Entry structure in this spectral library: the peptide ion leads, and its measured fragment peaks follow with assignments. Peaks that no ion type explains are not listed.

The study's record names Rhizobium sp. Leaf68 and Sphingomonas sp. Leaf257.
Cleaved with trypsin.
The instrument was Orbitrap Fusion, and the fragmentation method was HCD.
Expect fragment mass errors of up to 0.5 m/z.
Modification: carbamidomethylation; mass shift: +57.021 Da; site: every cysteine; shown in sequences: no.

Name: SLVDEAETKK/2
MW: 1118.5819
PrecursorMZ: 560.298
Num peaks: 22
129.09 9 y1-H2O
147.15 8 y1
173.15 100 a2
201.12 74 b2
275.21 4 y2
300.22 6 b3
376.30 11 y3
415.21 5 b4
460.35 41 y8^2
505.30 6 y4
516.83 9 y9^2
544.31 5 b5
551.22 19 precursor-H2O^2
576.38 16 y5
687.35 6 y6-H2O
705.42 16 y6
802.39 4 y7-H2O
820.40 64 y7
821.41 11 y7 13C
901.57 4 y8-H2O
919.52 59 y8
920.47 13 y8 13C
Probability: 99%

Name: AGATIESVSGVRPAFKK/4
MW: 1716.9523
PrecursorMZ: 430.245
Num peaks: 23
120.11 7 immonium F
129.09 88 b2
147.14 40 y1
200.13 10 b3
212.12 12 y3^2
275.18 9 y2
283.15 31 b4-H2O
301.17 13 b4
396.26 20 b5-H2O
414.31 7 b5
423.50 8 y7^2
451.69 25 y8^2
495.48 100 y9^2
525.33 6 b6-H2O
544.79 8 y10^2
579.47 6 y11-H2O^2
588.49 35 y11^2
590.41 6 y5
612.32 11 b7-H2O
643.97 13 y12-H2O^2
652.98 12 y12^2
902.62 8 y8
989.52 11 y9
Probability: 99%

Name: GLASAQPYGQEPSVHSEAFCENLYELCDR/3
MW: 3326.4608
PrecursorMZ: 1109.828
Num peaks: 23
143.10 55 a2
171.06 71 b2
175.13 29 y1
242.19 62 b3
311.19 87 b4-H2O
329.22 45 b4
382.24 100 b5-H2O
383.20 33 b5-H2O 13C
400.20 90 b5
401.23 17 b5 13C
450.16 40 y3
510.31 57 b6-H2O
528.31 40 b6
563.29 43 y4
692.40 42 y5
855.38 35 y6
856.36 18 y6 13C
934.33 28 y23^3
968.38 19 y7
969.35 15 y7 13C
1082.57 16 y8
1113.81 36 y18^2
1400.92 61 y23^2
Probability: 99%

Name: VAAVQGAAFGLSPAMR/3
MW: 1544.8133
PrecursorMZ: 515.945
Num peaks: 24
120.14 49 immonium F
143.10 16 a2
171.09 15 b2
175.12 17 y1
242.16 11 b3
281.14 8 y5^2
377.26 9 y3
457.29 7 y4-NH3
474.28 63 y4
498.35 7 a6
510.79 7 y10^2
526.34 7 b6
561.35 100 y5
562.31 37 y5 13C
569.34 7 a7
597.42 9 b7
668.36 10 b8
674.43 38 y6
713.39 5 y7-H2O
731.41 45 y7
732.33 8 y7 13C
872.47 7 b10
878.50 11 y8
949.50 6 y9
Probability: 99%